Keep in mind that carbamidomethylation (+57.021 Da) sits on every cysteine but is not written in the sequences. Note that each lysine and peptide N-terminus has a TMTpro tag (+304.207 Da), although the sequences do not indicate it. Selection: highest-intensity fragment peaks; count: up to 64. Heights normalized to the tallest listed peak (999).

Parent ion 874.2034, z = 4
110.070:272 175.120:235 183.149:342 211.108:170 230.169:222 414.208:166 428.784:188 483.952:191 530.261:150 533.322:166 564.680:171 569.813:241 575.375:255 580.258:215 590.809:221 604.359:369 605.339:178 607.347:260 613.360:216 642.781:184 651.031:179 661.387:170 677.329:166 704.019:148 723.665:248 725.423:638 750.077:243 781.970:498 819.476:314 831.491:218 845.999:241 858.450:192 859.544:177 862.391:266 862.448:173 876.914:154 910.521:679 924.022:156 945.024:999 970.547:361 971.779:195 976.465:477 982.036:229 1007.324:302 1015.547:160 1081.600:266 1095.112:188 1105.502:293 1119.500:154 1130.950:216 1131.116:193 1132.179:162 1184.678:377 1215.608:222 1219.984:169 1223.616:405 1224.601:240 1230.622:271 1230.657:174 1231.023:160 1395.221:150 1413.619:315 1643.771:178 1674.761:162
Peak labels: 175.120 (y1) | 976.465 (y8) | 1105.502 (y9) | 1674.761 (y14) | 725.423 (b10++) | 483.952 (b10+++) | 781.970 (b11++) | 845.999 (b12++) | 910.521 (b13++) | 607.347 (b13+++) | 1131.116 (b17++) | 414.208 (y3-H2O) | 982.036 (b14-NH3++)
Possible peptides:
- RAPLRPEVPEIQECPIAQESLESQEQR (strong)
Chemical formula: C142[13C]7H246N42[15N]2O50S | Precursor error: -3.2 ppm | Intensity explained: 26% | Bonds covered: 8 of 26

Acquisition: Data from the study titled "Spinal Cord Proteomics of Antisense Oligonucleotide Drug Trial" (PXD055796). The sample was sourced from Homo sapiens. Experimental condition: run type: fraction series; material: spinal cord tissue; extract: high-pH reversed-phase peptide fraction; fraction: 54. Cleavage enzyme: trypsin. Run on Orbitrap Astral, fragmented with HCD.